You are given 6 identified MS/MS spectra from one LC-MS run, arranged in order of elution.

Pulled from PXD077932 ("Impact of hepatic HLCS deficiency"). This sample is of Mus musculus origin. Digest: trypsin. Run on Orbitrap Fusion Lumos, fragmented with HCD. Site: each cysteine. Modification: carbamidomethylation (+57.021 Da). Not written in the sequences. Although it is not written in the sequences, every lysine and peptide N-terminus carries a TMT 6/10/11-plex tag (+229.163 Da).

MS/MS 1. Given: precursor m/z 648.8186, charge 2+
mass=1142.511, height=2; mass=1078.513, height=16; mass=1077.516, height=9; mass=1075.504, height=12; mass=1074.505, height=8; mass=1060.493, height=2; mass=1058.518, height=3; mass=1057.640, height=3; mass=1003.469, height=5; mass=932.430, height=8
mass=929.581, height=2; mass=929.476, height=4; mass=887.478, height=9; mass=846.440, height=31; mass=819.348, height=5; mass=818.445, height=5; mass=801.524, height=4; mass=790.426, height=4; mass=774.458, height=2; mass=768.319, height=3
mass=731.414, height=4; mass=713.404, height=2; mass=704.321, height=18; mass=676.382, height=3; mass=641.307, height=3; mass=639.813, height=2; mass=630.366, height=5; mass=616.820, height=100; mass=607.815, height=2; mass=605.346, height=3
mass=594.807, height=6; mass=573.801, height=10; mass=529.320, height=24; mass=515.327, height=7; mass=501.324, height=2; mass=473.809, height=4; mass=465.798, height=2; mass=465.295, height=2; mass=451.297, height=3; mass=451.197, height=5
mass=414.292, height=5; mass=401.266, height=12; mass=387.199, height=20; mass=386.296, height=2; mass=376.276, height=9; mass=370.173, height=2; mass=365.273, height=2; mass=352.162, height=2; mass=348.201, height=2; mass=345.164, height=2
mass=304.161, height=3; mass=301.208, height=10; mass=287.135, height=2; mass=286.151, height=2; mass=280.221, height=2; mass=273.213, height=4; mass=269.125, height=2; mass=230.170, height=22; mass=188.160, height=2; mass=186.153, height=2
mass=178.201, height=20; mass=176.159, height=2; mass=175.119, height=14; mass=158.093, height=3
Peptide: ALDTTDM[Oxidation]ER
How sure: 0.99
Modified residues: oxidation on M7 | Mass error: -0.3 ppm | Source protein: Transcription elongation factor SPT6 (Supt6h, Q62383) | Taxon: Mus musculus
Annotated peaks: 158.09 is y1-NH3 | 175.12 is y1 | 230.17 is tag ion | 273.21 is a1 | 286.15 is y2-H2O | 287.14 is y2-NH3 | 301.21 is b1 | 304.16 is y2 | 386.30 is a2 | 387.20 is y3-CH4SO | 414.29 is b2 | 451.20 is y3 | 501.32 is a3 | 529.32 is b3 | 616.82 is p-CH4SO++ | 630.37 is b4 | 639.81 is p-H2O++ | 704.32 is y6-CH4SO | 713.40 is b5-H2O | 731.41 is b5 | 768.32 is y6 | 818.45 is a6 | 819.35 is y7-CH4SO | 846.44 is b6 | 929.48 is b7-CH4SO | 932.43 is y8-CH4SO | 1058.52 is b8-CH4SO

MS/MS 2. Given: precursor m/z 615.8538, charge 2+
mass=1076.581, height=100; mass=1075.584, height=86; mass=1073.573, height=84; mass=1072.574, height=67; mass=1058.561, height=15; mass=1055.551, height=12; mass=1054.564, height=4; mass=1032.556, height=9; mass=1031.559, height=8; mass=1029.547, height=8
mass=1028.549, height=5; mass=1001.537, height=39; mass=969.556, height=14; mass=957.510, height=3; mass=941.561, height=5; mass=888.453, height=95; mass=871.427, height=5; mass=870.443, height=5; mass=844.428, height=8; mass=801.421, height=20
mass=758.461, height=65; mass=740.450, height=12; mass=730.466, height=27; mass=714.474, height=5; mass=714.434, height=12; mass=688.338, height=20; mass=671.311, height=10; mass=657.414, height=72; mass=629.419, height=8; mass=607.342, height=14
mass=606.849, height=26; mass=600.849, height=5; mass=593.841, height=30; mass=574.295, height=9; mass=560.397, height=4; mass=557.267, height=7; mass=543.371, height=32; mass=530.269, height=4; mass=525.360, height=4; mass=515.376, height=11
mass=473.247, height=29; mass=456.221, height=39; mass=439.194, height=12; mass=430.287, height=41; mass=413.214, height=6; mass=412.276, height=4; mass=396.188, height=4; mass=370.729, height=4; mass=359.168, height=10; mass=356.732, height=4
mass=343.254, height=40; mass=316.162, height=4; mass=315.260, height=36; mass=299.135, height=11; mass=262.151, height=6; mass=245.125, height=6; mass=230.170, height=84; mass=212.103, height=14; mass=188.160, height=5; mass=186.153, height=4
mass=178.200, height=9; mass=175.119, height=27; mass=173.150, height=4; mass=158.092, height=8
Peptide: LSINTPNSR
How sure: 0.99
Modified residues: only the fixed ones | Mass error: -0.0 ppm | Source protein: Complement C3 (C3, P01027) | Taxon: Mus musculus
Annotated peaks: 158.09 is y1-NH3 | 175.12 is y1 | 212.10 is internal-PN | 230.17 is tag ion | 245.13 is y2-NH3 | 262.15 is y2 | 299.14 is internal-PNS | 315.26 is a1 | 343.25 is b1 | 359.17 is y3-NH3 | 412.28 is b2-H2O | 430.29 is b2 | 456.22 is y4-NH3 | 473.25 is y4 | 515.38 is a3 | 525.36 is b3-H2O | 543.37 is b3 | 557.27 is y5-NH3 | 574.30 is y5 | 606.85 is p-H2O++ | 607.34 is p-NH3++ | 629.42 is a4 | 657.41 is b4 | 671.31 is y6-NH3 | 688.34 is y6 | 730.47 is a5 | 740.45 is b5-H2O | 758.46 is b5 | 801.42 is y7 | 870.44 is y8-H2O | 871.43 is y8-NH3 | 888.45 is y8 | 941.56 is a7 | 969.56 is b7

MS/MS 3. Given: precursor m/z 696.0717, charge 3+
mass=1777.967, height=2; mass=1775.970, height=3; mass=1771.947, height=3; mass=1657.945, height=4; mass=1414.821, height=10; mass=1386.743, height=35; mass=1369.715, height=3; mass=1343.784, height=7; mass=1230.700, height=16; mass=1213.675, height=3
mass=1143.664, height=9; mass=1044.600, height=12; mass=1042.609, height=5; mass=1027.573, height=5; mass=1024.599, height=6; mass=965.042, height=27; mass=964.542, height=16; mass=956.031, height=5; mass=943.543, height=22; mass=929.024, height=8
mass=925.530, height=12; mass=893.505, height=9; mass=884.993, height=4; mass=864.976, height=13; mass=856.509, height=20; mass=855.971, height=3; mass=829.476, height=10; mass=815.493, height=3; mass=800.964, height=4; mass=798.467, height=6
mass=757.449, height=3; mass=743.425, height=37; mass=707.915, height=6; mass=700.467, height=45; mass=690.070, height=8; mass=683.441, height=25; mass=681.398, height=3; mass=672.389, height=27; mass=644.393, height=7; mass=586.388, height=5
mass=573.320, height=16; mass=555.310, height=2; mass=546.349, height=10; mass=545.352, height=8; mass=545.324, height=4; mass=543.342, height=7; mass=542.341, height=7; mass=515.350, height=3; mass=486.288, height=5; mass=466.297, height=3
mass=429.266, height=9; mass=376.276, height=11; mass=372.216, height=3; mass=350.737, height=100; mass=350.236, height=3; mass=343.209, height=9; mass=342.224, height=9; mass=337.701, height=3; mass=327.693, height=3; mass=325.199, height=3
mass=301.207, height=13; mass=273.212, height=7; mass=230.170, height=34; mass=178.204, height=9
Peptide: AQGSVALSVTQDPARK
How sure: 0.99
Modified residues: only the fixed ones | Mass error: -0.7 ppm | Source protein: 3-hydroxyanthranilate 3,4-dioxygenase (Haao, Q78JT3) | Taxon: Mus musculus
Annotated peaks: 230.17 is tag ion | 273.21 is a1 | 301.21 is b1 | 325.20 is internal-PAR | 342.22 is y4-NH3++ | 350.74 is y4++ | 376.28 is y1 | 429.27 is b2 | 486.29 is b3 | 515.35 is y2-NH3 | 545.32 is a4 | 555.31 is b4-H2O | 573.32 is b4 | 586.39 is y3-NH3 | 644.39 is a5 | 672.39 is b5 | 683.44 is y4-NH3 | 690.07 is p-H2O+++ | 700.47 is y4 | 707.92 is y11++ | 743.43 is b6 | 757.45 is y12++ | 798.47 is y5-NH3 | 800.96 is y13++ | 815.49 is y5 | 829.48 is y14++ | 855.97 is b15++ | 856.51 is b7 | 884.99 is y15-NH3++ | 893.51 is y15++ | 925.53 is b8-H2O | 943.54 is b8 | 1024.60 is b9-H2O | 1027.57 is y7-NH3 | 1042.61 is b9 | 1044.60 is y7 | 1143.66 is b10 | 1213.68 is y9-NH3 | 1230.70 is y9 | 1343.78 is y10 | 1369.72 is b12-NH3 | 1386.74 is b12 | 1414.82 is y11 | 1657.95 is y14

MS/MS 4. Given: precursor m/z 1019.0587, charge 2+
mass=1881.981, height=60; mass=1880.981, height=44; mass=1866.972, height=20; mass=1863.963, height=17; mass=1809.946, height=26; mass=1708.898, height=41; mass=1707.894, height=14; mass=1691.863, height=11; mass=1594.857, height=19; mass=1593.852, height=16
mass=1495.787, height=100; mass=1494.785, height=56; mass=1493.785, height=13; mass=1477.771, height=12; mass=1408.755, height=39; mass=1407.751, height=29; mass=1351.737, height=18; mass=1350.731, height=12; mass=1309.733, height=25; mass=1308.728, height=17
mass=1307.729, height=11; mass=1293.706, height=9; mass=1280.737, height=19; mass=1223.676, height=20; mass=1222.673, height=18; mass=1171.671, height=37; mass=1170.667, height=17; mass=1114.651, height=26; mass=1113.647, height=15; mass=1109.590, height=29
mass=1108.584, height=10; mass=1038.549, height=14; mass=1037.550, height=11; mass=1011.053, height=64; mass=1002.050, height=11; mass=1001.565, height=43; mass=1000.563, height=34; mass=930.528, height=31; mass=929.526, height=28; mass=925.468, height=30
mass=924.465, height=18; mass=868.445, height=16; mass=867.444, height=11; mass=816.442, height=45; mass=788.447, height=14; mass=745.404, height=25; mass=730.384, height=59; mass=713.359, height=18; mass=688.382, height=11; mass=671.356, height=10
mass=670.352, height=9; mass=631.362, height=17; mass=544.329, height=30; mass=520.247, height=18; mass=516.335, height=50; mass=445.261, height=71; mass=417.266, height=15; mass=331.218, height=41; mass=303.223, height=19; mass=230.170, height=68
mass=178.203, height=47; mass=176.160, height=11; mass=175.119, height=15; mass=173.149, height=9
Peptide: TNVSGGAIALGHPLGGSGSR
How sure: 0.99
Modified residues: only the fixed ones | Mass error: +3.1 ppm | Source protein: 3-ketoacyl-CoA thiolase, mitochondrial (Acaa2, Q8BWT1) | Taxon: Mus musculus
Annotated peaks: 175.12 is y1 | 230.17 is tag ion | 303.22 is a1 | 331.22 is b1 | 417.27 is a2 | 445.26 is b2 | 516.34 is a3 | 520.25 is y6 | 544.33 is b3 | 631.36 is b4 | 671.36 is b5-NH3 | 688.38 is b5 | 713.36 is y8-NH3 | 730.38 is y8 | 745.40 is b6 | 788.45 is a7 | 816.44 is b7 | 867.44 is y9 | 924.47 is y10 | 929.53 is b8 | 930.53 is b8 13C | 1000.56 is b9 | 1001.57 is b9 13C | 1037.55 is y11 | 1108.58 is y12 | 1113.65 is b10 | 1170.67 is b11 | 1307.73 is b12 | 1308.73 is b12 13C | 1309.73 is b12 13C2 | 1493.79 is y17

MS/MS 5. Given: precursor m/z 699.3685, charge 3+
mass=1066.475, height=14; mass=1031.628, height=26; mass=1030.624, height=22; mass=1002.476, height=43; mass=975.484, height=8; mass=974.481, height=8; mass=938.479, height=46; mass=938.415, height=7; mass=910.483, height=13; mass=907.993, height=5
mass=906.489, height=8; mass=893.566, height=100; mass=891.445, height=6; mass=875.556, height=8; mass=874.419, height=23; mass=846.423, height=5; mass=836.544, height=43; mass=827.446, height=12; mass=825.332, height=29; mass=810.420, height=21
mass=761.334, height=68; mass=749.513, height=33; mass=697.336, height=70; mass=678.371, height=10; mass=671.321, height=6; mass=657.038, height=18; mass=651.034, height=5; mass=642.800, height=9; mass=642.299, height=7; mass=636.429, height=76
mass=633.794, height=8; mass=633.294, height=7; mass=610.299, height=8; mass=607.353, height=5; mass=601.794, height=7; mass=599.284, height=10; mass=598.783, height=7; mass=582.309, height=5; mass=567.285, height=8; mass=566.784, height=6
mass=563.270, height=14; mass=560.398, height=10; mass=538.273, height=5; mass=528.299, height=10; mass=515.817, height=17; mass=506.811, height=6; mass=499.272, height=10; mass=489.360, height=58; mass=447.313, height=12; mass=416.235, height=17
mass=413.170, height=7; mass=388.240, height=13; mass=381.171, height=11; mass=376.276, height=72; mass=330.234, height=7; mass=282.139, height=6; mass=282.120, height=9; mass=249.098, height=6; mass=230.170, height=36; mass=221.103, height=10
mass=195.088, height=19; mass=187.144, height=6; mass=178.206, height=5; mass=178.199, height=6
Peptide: GEM[Oxidation]M[Oxidation]DLQHGSLFLK
How sure: 0.99
Modified residues: oxidation on M3 and oxidation on M4 | Mass error: -0.5 ppm | Source protein: L-lactate dehydrogenase A chain (Ldha, P06151) | Taxon: Mus musculus
Annotated peaks: 195.09 is internal-HG | 230.17 is tag ion | 282.12 is internal-HGS | 376.28 is y1 | 388.24 is a2 | 416.24 is b2 | 489.36 is y2 | 499.27 is b3-CH4SO | 506.81 is y7-H2O++ | 515.82 is y7++ | 563.27 is b3 | 636.43 is y3 | 749.51 is y4 | 761.33 is b5-CH4SO | 825.33 is b5 | 836.54 is y5 | 874.42 is b6-CH4SO | 875.56 is y6-H2O | 893.57 is y6 | 938.42 is b6 | 1002.48 is b7-CH4SO | 1030.62 is y7 | 1031.63 is y7 13C | 1066.48 is b7

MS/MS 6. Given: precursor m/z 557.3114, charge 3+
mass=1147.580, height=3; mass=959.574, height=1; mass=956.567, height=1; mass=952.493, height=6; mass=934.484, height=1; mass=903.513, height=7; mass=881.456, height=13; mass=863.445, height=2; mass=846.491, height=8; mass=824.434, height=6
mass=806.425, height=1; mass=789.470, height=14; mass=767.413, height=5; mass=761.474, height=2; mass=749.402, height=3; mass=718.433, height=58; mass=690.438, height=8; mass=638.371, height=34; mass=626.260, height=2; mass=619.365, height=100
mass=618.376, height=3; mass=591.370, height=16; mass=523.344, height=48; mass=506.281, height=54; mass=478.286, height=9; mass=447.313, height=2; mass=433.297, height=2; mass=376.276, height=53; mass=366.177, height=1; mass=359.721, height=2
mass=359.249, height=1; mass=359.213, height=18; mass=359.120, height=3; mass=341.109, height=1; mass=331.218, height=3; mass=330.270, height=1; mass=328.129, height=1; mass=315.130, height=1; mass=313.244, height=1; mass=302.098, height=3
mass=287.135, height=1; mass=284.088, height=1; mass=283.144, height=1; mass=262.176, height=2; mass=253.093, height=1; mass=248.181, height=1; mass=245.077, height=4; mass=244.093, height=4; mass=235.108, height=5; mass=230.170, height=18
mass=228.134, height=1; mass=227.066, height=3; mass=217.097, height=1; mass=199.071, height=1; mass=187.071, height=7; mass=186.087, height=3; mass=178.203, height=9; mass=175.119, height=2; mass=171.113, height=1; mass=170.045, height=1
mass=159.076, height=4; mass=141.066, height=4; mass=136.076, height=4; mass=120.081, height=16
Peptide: EFLVAGGEDFK
How sure: 0.99
Modified residues: only the fixed ones | Mass error: -0.3 ppm | Source protein: Serine-threonine kinase receptor-associated protein (Strap, Q9Z1Z2) | Taxon: Mus musculus
Annotated peaks: 120.08 is Imm-F | 159.08 is internal-GE-CO | 171.11 is internal-VA | 186.09 is internal-AGG | 187.07 is internal-GE | 227.07 is internal-ED-H2O | 228.13 is internal-VAG | 230.17 is tag ion | 244.09 is internal-GGE | 245.08 is internal-ED | 262.18 is y2++ | 284.09 is internal-GED-H2O | 302.10 is internal-GED | 315.13 is internal-AGGE | 331.22 is a1 | 359.12 is internal-GGED | 359.21 is b1 | 359.25 is y1-NH3 | 376.28 is y1 | 478.29 is a2 | 506.28 is b2 | 523.34 is y2 | 591.37 is a3 | 619.37 is b3 | 638.37 is y3 | 690.44 is a4 | 718.43 is b4 | 749.40 is y4-H2O | 761.47 is a5 | 767.41 is y4 | 789.47 is b5 | 806.43 is y5-H2O | 824.43 is y5 | 846.49 is b6 | 863.45 is y6-H2O | 881.46 is y6 | 903.51 is b7 | 934.48 is y7-H2O | 952.49 is y7 | 1147.58 is b9